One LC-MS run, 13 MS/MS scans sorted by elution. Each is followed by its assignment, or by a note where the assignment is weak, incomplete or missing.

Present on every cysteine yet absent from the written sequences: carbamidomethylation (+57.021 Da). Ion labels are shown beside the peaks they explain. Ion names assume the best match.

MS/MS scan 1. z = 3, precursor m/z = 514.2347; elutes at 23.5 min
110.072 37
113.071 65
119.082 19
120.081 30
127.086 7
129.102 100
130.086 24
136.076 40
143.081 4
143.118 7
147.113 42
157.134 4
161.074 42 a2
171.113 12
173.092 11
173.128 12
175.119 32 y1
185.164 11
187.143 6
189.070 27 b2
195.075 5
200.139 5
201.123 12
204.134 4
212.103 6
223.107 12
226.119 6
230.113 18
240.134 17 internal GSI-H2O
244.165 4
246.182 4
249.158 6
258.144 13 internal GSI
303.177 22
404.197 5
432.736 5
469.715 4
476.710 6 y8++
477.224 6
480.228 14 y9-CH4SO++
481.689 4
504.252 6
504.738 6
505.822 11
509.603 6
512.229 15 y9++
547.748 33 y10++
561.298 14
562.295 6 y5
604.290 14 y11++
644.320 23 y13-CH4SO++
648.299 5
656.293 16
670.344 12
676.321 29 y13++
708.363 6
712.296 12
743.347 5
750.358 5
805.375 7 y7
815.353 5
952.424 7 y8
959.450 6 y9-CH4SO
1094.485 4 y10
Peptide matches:
1. GMGSIAAM(ox)ENGSKDR via the M+1 peak - 0.99
Formula: C59H102N20O24S2
Monoisotopic mass: 1538.6817 Da
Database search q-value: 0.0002

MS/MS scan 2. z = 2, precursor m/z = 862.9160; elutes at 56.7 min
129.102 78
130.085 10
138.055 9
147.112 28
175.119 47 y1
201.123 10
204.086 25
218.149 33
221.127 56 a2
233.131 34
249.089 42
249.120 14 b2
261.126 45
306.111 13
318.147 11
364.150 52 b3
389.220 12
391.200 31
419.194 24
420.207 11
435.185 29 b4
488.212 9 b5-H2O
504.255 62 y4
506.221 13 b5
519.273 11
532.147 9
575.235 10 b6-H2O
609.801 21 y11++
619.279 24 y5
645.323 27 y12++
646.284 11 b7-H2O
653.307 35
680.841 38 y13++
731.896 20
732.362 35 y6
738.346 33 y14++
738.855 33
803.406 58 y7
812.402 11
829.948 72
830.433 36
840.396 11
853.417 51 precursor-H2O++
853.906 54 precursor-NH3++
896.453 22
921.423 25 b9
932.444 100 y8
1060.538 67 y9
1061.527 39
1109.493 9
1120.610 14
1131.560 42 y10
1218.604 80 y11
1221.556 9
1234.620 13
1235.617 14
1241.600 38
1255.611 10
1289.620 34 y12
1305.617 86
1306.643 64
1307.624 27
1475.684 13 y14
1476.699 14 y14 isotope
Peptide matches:
1. TFDAASAKEALDNNTR via the M+1 peak - 0.99
Formula: C71H114N22O28
Monoisotopic mass: 1722.8173 Da
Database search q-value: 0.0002

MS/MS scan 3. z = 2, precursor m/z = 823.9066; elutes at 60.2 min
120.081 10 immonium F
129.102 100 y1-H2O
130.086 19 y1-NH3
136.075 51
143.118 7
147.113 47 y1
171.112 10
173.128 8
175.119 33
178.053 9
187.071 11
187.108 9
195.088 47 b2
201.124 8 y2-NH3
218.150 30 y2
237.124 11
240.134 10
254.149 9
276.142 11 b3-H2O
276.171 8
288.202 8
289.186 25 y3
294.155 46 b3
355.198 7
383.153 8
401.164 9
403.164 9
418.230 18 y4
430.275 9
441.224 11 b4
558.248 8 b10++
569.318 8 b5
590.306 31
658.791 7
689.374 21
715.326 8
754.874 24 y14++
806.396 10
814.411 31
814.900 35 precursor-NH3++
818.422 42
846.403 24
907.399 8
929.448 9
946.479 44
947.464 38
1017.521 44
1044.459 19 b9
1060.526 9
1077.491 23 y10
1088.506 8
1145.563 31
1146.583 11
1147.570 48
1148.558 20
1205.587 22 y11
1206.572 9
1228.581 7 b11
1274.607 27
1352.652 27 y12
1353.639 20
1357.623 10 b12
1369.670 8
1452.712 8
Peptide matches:
1. HGVFKDMNDAIEAAK via the M+1 peak - 0.99
Formula: C71H112N20O23S
Monoisotopic mass: 1644.7930 Da
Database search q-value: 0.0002

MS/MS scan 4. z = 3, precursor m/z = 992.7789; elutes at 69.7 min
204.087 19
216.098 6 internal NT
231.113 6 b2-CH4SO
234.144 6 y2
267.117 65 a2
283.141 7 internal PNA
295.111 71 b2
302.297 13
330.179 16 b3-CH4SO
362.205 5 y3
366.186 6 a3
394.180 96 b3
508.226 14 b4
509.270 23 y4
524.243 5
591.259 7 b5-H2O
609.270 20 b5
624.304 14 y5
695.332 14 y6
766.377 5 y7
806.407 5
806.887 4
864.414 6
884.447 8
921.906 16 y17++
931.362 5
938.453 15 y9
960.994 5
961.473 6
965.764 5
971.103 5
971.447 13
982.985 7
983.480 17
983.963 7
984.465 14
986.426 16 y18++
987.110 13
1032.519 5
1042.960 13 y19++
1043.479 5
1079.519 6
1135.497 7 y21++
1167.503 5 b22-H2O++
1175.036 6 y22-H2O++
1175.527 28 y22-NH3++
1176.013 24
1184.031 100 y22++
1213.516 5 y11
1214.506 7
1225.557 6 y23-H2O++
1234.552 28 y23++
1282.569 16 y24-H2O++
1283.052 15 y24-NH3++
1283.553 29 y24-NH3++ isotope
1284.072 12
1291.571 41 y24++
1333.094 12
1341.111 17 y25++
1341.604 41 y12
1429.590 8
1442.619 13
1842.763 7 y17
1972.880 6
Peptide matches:
1. M(ox)FVNTPNALEGNNTDKCDTAAADFQSK via the M+1 peak - 0.99
Formula: C123H191N35O47S2
Monoisotopic mass: 2974.3073 Da
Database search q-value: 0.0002

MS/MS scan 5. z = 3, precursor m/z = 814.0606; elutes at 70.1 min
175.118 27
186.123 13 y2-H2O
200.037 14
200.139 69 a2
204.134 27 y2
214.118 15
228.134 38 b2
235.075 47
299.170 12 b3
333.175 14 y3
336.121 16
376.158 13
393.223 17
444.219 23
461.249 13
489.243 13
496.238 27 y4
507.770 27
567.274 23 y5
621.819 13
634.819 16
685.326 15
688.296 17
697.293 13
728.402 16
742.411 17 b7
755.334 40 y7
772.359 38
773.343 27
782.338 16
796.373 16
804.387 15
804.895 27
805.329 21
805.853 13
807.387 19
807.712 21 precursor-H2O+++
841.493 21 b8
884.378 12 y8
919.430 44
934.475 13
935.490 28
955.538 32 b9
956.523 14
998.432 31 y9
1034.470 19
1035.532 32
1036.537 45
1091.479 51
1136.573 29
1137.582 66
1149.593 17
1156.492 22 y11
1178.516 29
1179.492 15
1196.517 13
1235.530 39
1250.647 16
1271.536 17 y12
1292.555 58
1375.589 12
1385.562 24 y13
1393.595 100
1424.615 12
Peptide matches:
1. NIAKPAFVNVNDGTNEGMAYEGK via the M+1 peak - 0.98
Formula: C105H163N29O36S
Monoisotopic mass: 2438.1536 Da
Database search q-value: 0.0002

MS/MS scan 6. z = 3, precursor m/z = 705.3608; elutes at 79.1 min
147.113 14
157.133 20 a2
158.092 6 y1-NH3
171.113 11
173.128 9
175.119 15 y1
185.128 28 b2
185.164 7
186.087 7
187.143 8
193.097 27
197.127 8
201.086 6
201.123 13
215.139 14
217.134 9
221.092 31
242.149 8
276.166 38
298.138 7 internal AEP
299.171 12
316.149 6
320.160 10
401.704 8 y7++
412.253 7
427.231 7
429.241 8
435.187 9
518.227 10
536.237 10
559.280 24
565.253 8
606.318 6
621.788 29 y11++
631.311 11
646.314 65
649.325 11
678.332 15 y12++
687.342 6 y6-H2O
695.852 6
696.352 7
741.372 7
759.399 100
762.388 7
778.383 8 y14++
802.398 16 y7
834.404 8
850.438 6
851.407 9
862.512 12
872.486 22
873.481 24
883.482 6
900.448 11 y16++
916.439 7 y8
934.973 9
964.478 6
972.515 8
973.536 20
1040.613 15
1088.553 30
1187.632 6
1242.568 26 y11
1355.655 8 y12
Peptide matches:
1. LAEPFTVLPNDNPASDEKR via the M+1 peak - 0.90
Formula: C92H145N25O32
Monoisotopic mass: 2112.0487 Da
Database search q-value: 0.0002

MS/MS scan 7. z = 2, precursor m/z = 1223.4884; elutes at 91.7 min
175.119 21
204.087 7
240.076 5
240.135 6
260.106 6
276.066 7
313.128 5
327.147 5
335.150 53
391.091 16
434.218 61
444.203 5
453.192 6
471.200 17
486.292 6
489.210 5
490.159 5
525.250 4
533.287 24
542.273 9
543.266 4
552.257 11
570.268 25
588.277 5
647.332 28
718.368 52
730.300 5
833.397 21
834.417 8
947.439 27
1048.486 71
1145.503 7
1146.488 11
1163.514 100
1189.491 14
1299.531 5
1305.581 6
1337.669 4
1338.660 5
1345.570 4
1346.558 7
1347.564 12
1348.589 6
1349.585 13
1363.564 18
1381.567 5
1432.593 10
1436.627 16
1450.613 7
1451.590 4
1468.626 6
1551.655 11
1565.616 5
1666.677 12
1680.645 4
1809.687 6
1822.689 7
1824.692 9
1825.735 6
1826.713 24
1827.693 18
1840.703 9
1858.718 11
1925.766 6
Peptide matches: not identified

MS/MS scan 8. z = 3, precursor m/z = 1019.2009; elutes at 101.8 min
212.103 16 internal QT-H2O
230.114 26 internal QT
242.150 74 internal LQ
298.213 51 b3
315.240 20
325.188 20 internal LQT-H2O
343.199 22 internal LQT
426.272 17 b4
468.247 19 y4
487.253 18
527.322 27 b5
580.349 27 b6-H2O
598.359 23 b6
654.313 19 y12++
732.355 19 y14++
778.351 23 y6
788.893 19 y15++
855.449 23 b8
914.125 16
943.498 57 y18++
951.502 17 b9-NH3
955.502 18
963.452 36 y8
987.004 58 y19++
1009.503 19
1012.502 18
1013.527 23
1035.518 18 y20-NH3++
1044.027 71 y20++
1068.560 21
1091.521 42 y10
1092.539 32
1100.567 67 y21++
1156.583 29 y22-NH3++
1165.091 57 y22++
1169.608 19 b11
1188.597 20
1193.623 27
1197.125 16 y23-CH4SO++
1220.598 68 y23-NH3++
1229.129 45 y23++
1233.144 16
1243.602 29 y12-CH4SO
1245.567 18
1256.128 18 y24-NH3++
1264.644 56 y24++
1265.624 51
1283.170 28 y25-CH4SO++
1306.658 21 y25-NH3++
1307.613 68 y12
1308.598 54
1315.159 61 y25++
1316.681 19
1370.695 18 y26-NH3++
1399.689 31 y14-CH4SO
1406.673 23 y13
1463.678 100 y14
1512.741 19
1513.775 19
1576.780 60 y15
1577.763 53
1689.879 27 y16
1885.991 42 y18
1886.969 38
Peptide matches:
1. AILQTAQELNSPVILGVSEGAGKYM(ox)TGYK via the M+1 peak - 0.99
Formula: C135H220N34O44S
Monoisotopic mass: 3053.5743 Da
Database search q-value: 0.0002

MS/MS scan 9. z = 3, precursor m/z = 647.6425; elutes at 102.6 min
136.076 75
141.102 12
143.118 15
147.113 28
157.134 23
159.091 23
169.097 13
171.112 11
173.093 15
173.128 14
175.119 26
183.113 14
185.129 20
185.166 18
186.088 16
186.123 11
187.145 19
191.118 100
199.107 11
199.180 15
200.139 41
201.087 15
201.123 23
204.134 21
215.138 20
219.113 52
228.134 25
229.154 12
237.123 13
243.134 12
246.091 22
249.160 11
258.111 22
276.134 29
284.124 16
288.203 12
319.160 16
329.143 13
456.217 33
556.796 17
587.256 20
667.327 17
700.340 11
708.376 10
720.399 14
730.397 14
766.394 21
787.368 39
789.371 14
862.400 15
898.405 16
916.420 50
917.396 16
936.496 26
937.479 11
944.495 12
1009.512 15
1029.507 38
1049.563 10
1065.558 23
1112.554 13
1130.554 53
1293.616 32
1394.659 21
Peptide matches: none found

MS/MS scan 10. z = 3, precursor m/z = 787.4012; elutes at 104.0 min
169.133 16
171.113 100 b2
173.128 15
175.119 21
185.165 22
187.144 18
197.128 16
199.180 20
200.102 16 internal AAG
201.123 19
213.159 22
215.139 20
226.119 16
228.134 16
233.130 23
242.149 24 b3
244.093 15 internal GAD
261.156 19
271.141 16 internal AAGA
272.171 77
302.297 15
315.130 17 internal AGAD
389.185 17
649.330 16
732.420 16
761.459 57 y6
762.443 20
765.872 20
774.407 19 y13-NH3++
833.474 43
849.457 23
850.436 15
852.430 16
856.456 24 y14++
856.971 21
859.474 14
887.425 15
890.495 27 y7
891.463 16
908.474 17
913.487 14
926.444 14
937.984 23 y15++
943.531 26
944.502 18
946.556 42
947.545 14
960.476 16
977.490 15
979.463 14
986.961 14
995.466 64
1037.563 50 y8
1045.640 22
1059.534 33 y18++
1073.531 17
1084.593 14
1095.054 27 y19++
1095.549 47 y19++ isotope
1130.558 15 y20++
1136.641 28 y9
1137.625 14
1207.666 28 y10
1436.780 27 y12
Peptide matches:
1. VAAGADYFQTQAVFEPEKFIK via the M+1 peak - 0.99
Formula: C111H163N25O32
Monoisotopic mass: 2358.1896 Da
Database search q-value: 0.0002

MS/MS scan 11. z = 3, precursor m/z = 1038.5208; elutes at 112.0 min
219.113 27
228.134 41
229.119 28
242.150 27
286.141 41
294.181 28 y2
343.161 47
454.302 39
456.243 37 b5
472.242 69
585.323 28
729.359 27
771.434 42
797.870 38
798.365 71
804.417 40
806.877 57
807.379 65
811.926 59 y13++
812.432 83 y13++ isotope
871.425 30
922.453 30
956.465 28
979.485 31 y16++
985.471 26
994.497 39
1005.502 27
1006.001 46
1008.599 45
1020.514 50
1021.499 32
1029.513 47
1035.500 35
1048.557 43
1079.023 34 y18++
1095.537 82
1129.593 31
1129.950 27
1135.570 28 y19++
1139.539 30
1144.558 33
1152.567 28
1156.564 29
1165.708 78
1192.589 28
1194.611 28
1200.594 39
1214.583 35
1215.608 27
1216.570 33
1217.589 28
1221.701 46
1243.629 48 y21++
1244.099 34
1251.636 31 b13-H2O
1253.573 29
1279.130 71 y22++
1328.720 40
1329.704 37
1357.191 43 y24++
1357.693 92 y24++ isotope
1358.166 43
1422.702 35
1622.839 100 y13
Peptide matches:
1. IGVEGVASELAQDGYPQENIDKYLDLFK via the M+2 peak - 0.90
Formula: C140H215N33O47
Monoisotopic mass: 3110.5448 Da
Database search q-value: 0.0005

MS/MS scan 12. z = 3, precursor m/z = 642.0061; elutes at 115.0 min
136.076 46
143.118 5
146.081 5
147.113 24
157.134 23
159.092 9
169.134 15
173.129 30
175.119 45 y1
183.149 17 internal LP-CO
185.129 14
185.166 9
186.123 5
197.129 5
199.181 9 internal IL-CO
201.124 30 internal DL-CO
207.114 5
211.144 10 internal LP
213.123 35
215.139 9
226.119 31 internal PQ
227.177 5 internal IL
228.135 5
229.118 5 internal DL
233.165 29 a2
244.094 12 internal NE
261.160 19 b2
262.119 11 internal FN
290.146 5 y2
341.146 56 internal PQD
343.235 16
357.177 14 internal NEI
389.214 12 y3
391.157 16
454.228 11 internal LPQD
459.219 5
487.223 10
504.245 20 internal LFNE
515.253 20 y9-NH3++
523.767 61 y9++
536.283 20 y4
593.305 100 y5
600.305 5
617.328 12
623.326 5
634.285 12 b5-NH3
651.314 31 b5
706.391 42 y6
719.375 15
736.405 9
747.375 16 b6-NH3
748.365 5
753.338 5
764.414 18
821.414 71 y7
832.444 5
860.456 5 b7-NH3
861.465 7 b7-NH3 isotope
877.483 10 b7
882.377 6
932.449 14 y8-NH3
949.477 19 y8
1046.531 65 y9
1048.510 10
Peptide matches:
1. FLFNEILPQDLGFVDR via the M+1 peak - 0.99
Formula: C91H135N21O25
Monoisotopic mass: 1921.9938 Da
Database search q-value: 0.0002

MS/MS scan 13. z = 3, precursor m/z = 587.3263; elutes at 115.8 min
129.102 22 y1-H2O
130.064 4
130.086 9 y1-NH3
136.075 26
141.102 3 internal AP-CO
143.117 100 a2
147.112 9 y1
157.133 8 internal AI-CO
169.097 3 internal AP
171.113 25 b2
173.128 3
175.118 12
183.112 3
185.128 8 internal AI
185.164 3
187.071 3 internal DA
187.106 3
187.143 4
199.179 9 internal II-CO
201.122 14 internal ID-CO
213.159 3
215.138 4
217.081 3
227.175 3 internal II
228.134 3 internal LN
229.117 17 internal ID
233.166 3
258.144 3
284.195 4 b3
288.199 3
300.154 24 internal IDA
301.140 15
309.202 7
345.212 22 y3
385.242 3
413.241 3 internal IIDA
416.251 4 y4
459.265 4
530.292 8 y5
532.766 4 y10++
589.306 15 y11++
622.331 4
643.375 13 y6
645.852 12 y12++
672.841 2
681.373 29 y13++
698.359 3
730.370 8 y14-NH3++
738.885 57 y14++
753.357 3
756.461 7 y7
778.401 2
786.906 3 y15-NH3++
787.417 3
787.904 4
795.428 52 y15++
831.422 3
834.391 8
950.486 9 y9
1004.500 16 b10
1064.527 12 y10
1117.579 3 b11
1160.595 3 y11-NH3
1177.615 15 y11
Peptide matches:
1. GIIDAILNGDILNAPTK plus a sodium ion in place of a proton (+21.982 Da), site not determined - 0.90

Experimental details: The peptides come from proteins digested with trypsin.